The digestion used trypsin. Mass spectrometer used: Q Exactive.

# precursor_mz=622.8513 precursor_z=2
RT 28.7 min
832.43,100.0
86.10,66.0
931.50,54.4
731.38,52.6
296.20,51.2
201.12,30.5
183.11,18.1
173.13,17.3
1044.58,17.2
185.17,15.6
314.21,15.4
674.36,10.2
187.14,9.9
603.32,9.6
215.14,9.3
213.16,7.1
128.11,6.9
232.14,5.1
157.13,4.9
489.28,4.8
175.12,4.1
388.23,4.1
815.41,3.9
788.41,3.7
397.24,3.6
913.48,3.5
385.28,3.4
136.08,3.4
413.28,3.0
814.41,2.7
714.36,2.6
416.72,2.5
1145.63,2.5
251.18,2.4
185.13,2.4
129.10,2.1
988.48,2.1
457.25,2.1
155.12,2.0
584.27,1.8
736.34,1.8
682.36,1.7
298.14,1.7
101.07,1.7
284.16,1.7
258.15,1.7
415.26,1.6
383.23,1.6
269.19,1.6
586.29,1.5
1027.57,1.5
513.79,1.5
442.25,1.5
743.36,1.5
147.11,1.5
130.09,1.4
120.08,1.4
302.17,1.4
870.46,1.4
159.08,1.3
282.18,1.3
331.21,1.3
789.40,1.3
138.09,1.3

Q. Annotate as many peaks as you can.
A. 175.12: y1 +R | 232.14: y2 +G | 331.21: y3 +V | 388.23: y4 +G | 489.28: y5 +T | 603.32: y6 +N | 674.36: y7 +A | 731.38: y8 +G | 832.43: y9 +T | 416.72: y9++ | 931.50: y10 +V | 1044.58: y11 +I | 1145.63: y12 +T | 201.12: b2 +VT | 314.21: b3 +I | 413.28: b4 +V | 586.29: y6-NH3 | 714.36: y8-NH3 | 814.41: y9-H2O | 815.41: y9-NH3 | 913.48: y10-H2O | 457.25: y10-H2O++ | 513.79: y11-H2O++ | 183.11: b2-H2O | 296.20: b3-H2O | 173.13: a2 | 385.28: a4 | 159.08: internal TG | 185.17: internal IV-CO | 187.14: internal TI-CO | 213.16: internal IV | 215.14: internal TI | 258.15: internal VTG | 415.26: internal TIVT | 86.10: imm L/I

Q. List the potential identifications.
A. VTIVTGANTGVGR, probability 0.99

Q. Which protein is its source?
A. Oxidoreductase (FUG_LOCUS18660, A0A2H3GMG6, Gibberella zeae), residues 33 to 45.

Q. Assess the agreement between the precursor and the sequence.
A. The calculated m/z equals 622.8515; accordingly, the error equals -0.3 ppm.

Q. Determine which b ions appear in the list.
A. b2, b3 and b4.

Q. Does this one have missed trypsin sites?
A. Missed sites: 0.